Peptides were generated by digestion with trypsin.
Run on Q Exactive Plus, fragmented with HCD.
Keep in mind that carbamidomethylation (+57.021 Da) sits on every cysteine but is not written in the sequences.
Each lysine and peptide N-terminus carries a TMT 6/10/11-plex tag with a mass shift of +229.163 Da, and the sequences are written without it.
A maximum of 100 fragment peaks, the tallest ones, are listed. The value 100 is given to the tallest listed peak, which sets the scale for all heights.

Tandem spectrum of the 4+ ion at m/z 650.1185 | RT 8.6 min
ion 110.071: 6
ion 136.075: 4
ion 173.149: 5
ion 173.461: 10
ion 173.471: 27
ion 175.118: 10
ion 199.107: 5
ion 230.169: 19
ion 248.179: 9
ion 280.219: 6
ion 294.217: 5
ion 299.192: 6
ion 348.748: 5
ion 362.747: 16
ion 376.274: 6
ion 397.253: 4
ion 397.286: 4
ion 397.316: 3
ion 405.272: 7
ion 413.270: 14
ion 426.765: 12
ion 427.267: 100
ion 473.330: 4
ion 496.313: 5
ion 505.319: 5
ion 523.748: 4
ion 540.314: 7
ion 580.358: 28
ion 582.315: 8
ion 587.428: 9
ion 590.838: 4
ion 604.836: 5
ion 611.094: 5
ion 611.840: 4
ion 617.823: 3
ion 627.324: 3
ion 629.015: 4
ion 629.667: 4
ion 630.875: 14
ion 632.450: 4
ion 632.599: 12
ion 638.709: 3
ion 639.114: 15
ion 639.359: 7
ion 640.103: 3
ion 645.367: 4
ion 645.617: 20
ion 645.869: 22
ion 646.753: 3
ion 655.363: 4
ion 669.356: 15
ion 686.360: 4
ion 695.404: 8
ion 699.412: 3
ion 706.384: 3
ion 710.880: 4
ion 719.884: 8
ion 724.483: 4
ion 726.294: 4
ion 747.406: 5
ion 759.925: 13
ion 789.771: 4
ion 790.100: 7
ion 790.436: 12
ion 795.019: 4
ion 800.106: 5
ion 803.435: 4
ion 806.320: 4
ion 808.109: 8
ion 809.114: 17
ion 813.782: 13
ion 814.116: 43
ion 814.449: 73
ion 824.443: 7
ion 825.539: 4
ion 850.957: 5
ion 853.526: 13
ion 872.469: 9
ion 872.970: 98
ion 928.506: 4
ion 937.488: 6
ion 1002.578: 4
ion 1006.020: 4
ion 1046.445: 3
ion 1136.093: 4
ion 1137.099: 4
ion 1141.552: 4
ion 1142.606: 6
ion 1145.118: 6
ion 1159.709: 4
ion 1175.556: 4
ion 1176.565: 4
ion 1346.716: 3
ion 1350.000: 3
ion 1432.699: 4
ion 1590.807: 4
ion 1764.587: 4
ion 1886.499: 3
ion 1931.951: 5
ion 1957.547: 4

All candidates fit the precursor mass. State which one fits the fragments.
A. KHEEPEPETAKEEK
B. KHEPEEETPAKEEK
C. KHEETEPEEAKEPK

Choice B, KHEPEEETPAKEEK.

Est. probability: 99%
Assigned peaks:
* 376.274 = y1
* 505.319 = y2
* 496.313 = y4++
* 1159.709 = y6
* 580.358 = y6++
* 630.875 = y7++
* 695.404 = y8++
* 759.925 = y9++
* 824.443 = y10++
* 872.970 = y11++
* 582.315 = y11+++
* 937.488 = y12++
* 1006.020 = y13++
* 587.428 = b1
* 294.217 = b1++
* 724.483 = b2
* 362.747 = b2++
* 853.526 = b3
* 427.267 = b3++
* 540.314 = b5++
* 604.836 = b6++
* 669.356 = b7++
* 719.884 = b8++
* 655.363 = b11+++
* 710.880 = b8-H2O++
* 825.539 = a3
* 645.617 = parent-H2O++++
* 645.869 = parent-NH3++++
* 199.107 = TP internal
* 110.071 = immonium H
* 230.169 = whole tag